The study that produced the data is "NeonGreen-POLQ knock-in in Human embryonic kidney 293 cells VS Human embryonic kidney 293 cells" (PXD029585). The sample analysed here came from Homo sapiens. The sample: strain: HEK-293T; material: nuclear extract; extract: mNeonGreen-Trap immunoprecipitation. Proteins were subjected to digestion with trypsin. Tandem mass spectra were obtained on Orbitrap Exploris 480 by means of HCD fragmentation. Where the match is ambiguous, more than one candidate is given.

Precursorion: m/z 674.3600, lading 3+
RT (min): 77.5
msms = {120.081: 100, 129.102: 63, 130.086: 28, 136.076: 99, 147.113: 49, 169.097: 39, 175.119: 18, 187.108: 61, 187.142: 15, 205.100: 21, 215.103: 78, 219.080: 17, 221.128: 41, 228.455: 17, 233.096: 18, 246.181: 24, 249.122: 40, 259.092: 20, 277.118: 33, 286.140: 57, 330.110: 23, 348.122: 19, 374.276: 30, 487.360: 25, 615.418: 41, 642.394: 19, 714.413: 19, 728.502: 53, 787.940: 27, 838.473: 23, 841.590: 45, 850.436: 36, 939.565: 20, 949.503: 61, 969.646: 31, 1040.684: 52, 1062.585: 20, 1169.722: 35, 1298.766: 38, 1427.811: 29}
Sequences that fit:
  VDMTFEEEAQLLQLKVK (prob. 0.99)
Modified residues: none; Calculated mass: 2020.0551 Da; Precursor mass error: +1.5 ppm; Bond coverage: 15 of 16; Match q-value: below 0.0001; Protein match: Peptidyl-prolyl cis-trans isomerase FKBP8 (FKBP8, Q14318); Residues: 257-273; Precursor neutral mass: 2020.058 Da
Fragment matches: immonium F = 120.081 | y1-H2O = 129.102 | y1-NH3 = 130.086 | y1 = 147.113 | a2 = 187.108 | internal MT-CO = 205.100 | b2 = 215.103 | internal TF-CO = 221.128 | internal MT = 233.096 | y2 = 246.181 | internal TF = 249.122 | internal EE = 259.092 | internal FE = 277.118 | internal DMT-H2O = 330.110 | internal DMT = 348.122 | y3 = 374.276 | y4 = 487.360 | y5 = 615.418 | y12++ = 714.413 | y6 = 728.502 | y13++ = 787.940 | y14++ = 838.473 | y7 = 841.590 | y8 = 969.646 | y9 = 1040.684 | y10 = 1169.722 | y11 = 1298.766 | y12 = 1427.811